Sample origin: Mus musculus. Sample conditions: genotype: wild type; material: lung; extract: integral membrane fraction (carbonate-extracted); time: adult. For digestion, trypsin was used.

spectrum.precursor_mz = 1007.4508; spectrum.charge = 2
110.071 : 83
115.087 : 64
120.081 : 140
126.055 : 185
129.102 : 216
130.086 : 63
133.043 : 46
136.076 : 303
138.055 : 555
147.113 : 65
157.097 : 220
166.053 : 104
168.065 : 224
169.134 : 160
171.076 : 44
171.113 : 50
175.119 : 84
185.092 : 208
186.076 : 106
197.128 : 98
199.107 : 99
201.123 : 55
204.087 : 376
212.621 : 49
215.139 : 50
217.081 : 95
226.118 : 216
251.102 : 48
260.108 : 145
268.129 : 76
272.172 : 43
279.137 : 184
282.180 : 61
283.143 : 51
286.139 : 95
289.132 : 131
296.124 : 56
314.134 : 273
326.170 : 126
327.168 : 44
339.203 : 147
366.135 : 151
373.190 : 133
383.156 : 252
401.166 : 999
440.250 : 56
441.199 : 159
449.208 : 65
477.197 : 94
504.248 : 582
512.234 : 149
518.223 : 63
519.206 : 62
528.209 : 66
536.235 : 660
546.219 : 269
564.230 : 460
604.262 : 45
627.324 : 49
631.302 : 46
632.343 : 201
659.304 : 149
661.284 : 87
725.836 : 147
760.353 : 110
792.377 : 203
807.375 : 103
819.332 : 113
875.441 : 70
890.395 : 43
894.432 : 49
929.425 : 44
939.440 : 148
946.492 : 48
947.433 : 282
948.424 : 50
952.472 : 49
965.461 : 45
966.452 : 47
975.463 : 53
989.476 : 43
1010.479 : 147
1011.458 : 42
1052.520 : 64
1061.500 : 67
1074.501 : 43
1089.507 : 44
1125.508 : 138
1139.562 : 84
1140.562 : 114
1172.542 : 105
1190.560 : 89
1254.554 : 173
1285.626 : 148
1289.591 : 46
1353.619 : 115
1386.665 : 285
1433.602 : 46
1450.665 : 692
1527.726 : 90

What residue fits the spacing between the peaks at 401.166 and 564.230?
The separation is 163.064, consistent with tyrosine (Y) at residue mass 163.063.

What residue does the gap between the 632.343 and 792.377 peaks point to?
A residue mass of 160.031, that of cysteine (C) with carbamidomethylation, matches the observed gap of 160.034.

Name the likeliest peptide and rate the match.
SPTDYPVEDAFC(cam)KPQLM(ox) - 98%

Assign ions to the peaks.
120.081 -> immonium F; 133.043 -> immonium C(cam); 136.076 -> immonium Y; 157.097 -> a2; 166.053 -> y1; 169.134 -> int(PV-CO); 171.113 -> int(PT-CO); 185.092 -> b2; 197.128 -> int(PV); 199.107 -> int(PT); 215.139 -> y2-CH4SO; 217.081 -> int(TD); 226.118 -> int(PQ); 268.129 -> b3-H2O; 279.137 -> y2; 286.139 -> b3; 289.132 -> int(C(cam)K); 296.124 -> int(PTD-H2O); 314.134 -> int(PTD); 326.170 -> int(PVE); 339.203 -> int(PQL); 383.156 -> b4-H2O; 401.166 -> b4; 440.250 -> y4-CH4SO; 441.199 -> int(PVED); 477.197 -> int(PTDY); 504.248 -> y4; 512.234 -> int(PVEDA); 536.235 -> a5; 546.219 -> b5-H2O; 564.230 -> b5; 632.343 -> y5; 659.304 -> int(PVEDAF); 661.284 -> b6; 725.836 -> y12^2; 760.353 -> b7; 792.377 -> y6; 807.375 -> y13^2; 875.441 -> y7-CH4SO; 939.440 -> y7; 1010.479 -> y8; 1125.508 -> y9; 1254.554 -> y10; 1353.619 -> y11; 1386.665 -> y12-CH4SO; 1450.665 -> y12